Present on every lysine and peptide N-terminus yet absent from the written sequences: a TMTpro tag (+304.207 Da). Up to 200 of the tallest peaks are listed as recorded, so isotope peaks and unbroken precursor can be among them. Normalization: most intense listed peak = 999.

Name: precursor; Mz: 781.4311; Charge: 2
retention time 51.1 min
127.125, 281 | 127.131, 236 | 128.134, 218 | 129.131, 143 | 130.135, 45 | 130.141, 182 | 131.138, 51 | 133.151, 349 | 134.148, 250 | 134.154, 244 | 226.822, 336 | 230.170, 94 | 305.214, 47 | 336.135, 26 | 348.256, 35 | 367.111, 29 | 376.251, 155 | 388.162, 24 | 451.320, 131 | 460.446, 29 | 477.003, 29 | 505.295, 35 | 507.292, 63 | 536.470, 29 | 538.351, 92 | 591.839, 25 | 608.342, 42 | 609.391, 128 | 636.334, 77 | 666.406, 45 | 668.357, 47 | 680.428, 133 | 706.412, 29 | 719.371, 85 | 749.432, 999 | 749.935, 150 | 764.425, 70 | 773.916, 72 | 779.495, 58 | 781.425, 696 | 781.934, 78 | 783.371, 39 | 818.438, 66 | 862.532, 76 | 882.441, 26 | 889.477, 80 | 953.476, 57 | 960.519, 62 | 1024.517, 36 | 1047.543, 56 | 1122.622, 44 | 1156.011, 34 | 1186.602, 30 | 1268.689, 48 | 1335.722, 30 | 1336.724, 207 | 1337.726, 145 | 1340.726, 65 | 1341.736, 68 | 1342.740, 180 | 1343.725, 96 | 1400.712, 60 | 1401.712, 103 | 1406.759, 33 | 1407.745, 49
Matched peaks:
451.320: y1 +K
538.351: y2 +S
609.391: y3 +A
680.428: y4 +A
779.495: y5 +V
1186.602: y8 +MEM(+15.99)
376.251: b1 +A
507.292: b2 +M
636.334: b3 +E
783.371: b4 +M(+15.99)
882.441: b5 +V
953.476: b6 +A
1024.517: b7 +A
862.532: y6-CH4SO
1122.622: y8-CH4SO
719.371: b4-CH4SO
818.438: b5-CH4SO
889.477: b6-CH4SO
960.519: b7-CH4SO
1047.543: b8-CH4SO
348.256: a1
608.342: a3
749.432: parent-CH4SO++
305.214: tag ion
127.125: tag reporter
127.131: tag reporter
128.134: tag reporter
129.131: tag reporter
130.135: tag reporter
130.141: tag reporter
131.138: tag reporter
133.151: tag reporter
134.148: tag reporter
134.154: tag reporter
749.935: parent-CH4SO++ 13C
Peptide candidates:
1. AMEM(+15.99)VAASK | 99%
Molecular formula: C54[13C]14H118N12[15N]4O20S2
Monoisotopic mass: 1560.8501 Da
Precursor error: -1.6 ppm
Explained intensity: 63%
Observed mass: 1560.848 Da
Residues the ladder does not order: none

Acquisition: Proteolysis: trypsin. The experiment used Orbitrap Fusion Lumos as its mass spectrometer.